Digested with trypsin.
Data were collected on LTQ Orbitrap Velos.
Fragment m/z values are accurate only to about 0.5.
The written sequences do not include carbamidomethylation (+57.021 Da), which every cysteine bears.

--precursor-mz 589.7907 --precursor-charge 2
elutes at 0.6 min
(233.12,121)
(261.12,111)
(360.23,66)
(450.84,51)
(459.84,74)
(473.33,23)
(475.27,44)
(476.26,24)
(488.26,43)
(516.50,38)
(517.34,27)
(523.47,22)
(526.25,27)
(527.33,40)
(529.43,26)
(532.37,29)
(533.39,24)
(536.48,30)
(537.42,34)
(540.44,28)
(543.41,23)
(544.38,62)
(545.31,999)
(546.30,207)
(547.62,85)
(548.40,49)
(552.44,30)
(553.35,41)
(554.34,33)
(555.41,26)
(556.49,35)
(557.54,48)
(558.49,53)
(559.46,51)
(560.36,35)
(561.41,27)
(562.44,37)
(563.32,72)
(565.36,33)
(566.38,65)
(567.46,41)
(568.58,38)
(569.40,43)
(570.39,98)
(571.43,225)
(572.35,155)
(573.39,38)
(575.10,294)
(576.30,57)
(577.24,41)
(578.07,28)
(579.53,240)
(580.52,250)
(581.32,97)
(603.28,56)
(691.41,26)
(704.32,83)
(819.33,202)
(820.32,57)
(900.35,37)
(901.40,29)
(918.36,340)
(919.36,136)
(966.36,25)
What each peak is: y4 (488.26), y5 +D (603.28), y6 +T (704.32), y8 +VD (918.36), b2 +FI (261.12), b4 +VD (475.27), b5 +T (576.30), b6 +D (691.41), y8-H2O (900.35), a2 (233.12), y7 or b7 (819.33), y8 isotope (919.36)
Match: FIVDTDQANR [99%]
Modified residues: none
Precursor mass error: -5.0 ppm
Matched intensity: 23%
Observed mass: 1177.567 Da
Order not fixed by the main ion series: F1-I2, V3-D4, Q7-R10